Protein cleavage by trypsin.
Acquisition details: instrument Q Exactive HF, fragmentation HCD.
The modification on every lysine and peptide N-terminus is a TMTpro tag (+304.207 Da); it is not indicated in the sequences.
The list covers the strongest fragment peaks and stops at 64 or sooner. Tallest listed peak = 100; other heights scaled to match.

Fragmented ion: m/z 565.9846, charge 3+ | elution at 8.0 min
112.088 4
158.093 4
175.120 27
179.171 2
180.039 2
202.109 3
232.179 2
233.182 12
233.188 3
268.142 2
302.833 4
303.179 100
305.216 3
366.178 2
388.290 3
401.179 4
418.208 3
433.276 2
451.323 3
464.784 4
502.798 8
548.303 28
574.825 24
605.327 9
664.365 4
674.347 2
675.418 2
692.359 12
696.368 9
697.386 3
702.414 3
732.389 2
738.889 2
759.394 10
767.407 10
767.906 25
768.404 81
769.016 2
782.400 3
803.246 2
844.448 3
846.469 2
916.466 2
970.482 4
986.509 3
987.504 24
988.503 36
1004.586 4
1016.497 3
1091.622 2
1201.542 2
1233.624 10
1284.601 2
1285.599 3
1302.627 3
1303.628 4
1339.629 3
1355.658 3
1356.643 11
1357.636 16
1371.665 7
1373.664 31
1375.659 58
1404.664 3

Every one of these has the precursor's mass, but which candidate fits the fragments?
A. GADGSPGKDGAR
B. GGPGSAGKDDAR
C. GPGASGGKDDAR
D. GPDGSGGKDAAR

GADGSPGKDGAR, listed as A. Ion matches (b and y): 12 for A, 1 for B, 1 for C and 1 for D.

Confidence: very strong
Peak assignments: [(112.09, "imm(R-NH3)"), (158.09, "y1-NH3"), (175.12, "y1"), (303.18, "y3"), (305.22, "cleaved tag"), (401.18, "y4-NH3"), (418.21, "y4"), (433.28, "b2"), (502.80, "y7^2"), (548.30, "b3"), (574.83, "y9^2"), (605.33, "b4"), (664.37, "a5"), (674.35, "b5-H2O"), (692.36, "b5"), (697.39, "b9^2"), (702.41, "PGKD internal"), (1004.59, "y7"), (1091.62, "y8")]